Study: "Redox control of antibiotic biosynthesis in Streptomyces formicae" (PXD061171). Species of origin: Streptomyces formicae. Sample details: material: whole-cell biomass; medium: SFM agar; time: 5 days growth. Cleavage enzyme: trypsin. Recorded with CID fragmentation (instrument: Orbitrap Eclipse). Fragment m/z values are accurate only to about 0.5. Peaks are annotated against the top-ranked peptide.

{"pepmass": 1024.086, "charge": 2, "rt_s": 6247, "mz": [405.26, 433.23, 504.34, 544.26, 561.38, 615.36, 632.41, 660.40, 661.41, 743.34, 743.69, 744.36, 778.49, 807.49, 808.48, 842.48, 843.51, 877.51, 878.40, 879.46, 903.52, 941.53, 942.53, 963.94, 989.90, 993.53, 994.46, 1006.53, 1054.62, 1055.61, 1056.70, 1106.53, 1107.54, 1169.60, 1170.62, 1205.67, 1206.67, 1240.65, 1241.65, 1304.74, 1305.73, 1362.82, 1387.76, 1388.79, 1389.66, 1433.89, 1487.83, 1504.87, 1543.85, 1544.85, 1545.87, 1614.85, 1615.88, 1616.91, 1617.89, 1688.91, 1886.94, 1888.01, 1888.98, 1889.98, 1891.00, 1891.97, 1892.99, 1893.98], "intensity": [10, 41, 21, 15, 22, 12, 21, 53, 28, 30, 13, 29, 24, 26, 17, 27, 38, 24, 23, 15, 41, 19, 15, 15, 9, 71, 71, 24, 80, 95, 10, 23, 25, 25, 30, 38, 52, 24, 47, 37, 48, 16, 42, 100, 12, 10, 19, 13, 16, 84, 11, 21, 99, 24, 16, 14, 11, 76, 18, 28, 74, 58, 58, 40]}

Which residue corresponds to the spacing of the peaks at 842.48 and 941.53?
With a residue mass of 99.07, valine (V) matches the gap of 99.05.

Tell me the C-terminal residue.
It is arginine (R).

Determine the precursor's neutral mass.
Taking the proton mass 1.00728 off the m/z and then multiplying by 2 gives 2046.157 Da.

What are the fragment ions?
615.36 is y(7) | 743.34 is y(9) +GA | 842.48 is y(10) +V | 941.53 is y(11) +V | 1054.62 is y(12) +L | 1169.60 is y(13) +D | 1240.65 is y(14) +A | 1387.76 is y(15) +F | 1543.85 is y(17) +GV | 1614.85 is y(18) +A | 433.23 is b(1) +[+304.2071]-Q | 504.34 is b(2) +A | 561.38 is b(3) +G | 660.40 is b(4) +V | 807.49 is b(5) +F | 993.53 is b(7) +AD | 1106.53 is b(8) +L | 1205.67 is b(9) +V | 1304.74 is b(10) +V | 405.26 is a(1) | 632.41 is a(4) | 544.26 is b(3)-NH3 or y(6) | 661.41 is b(4) M+1 | 808.48 is b(5) M+1

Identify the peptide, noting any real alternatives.
[+304.2071]-QAGVFADLVVGAALAGAGR, probability 0.99